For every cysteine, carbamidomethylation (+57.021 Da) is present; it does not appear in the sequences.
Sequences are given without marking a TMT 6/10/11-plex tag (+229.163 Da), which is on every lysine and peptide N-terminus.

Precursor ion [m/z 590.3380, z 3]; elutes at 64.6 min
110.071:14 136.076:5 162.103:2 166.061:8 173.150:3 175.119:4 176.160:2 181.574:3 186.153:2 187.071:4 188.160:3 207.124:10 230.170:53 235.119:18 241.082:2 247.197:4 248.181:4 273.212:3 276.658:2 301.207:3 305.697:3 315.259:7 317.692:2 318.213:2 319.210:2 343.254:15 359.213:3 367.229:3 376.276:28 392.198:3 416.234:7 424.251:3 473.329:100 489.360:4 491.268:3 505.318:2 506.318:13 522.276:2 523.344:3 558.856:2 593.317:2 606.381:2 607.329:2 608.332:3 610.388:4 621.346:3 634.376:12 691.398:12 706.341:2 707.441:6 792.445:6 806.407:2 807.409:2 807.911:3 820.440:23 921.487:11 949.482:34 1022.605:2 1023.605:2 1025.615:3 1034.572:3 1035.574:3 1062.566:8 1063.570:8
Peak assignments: y1 +K at 376.276 | y2 +P at 473.329 | y3 +H at 610.388 | y3++ at 305.697 | y4 +P at 707.441 | b1 +I at 343.254 | b2 +Y at 506.318 | b3 +Q at 634.376 | b4 +G at 691.398 | b5 +E at 820.440 | b6 +E at 949.482 | b7 +L at 1062.566 | a1 at 315.259 | a3 at 606.381 | a5 at 792.445 | a6 at 921.487 | a7 at 1034.572 | GE internal at 187.071 | PH-CO internal at 207.124 | PH internal at 235.119 | immonium H at 110.071 | immonium Y at 136.076 | tag ion at 230.170 | a7 13C at 1035.574 | b7 13C at 1063.570
Suggested sequence: IYQGEELPHPK [firm, 99%]
Modifications: only the fixed ones | Calculated mass: 1767.9925 Da | Error: -0.2 ppm | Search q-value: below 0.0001 | Observed mass: 1767.992 Da | Residues the ladder does not order: none

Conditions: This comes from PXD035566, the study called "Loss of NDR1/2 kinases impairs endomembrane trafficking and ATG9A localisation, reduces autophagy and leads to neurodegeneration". Sample: Mus musculus. The enzyme used for digestion was trypsin. Fragment spectra were generated by HCD and measured on Orbitrap Eclipse.